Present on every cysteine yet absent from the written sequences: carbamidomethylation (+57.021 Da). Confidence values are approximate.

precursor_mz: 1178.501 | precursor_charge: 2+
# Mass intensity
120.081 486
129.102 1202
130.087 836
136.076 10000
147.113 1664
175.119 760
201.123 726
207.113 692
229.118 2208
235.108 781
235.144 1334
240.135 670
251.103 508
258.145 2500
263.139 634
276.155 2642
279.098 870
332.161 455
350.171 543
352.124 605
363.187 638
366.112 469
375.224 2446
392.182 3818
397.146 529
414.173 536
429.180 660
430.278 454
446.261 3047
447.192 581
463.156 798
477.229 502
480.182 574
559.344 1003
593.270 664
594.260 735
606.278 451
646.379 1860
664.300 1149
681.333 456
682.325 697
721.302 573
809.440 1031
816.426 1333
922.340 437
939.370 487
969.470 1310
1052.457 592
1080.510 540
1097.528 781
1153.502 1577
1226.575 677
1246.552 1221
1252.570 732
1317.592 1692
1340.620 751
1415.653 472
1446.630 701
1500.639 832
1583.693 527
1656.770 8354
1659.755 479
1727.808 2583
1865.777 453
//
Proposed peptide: LDYVSMM[+15.9949]CNEQCYSLAVEK
ID confidence: 60%
Other contenders: LDYVSM[+15.9949]MCNEQCYSLAVEK (35%)
Positional isomers that this scan does not fully resolve.
Neutral mass: 2354.987 Da
Peak labels (top candidate):
ion	m/z
y1-H2O	129.102
y1-NH3	130.087
immonium Y	136.076
y1	147.113
a2	201.123
b2	229.118
int. YV-CO	235.144
int. YS	251.103
y2-H2O	258.145
int. YV	263.139
y2	276.155
int. DY	279.098
int. YVS-H2O	332.161
int. YVS	350.171
int. SMM[+15.9949]	366.112
y3	375.224
b3	392.182
y4	446.261
y5	559.344
y6	646.379
y7	809.440
y8	969.470
y9-NH3	1080.510
y9	1097.528
y10	1226.575
y11	1340.620
y12	1500.639
y13-CH4SO	1583.693

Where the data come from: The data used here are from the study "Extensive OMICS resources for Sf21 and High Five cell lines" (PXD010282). Species in the dataset: Spodoptera frugiperda and Trichoplusia ni. Experimental condition: strain: Sf21; material: cells; extract: tryptic peptides, high pH reversed-phase prefractionated; method: MaxQuant Andromeda peak list, HCD FTMS. Proteins were subjected to digestion with trypsin. The software merged each recognised isotope cluster into one peak at charge 1.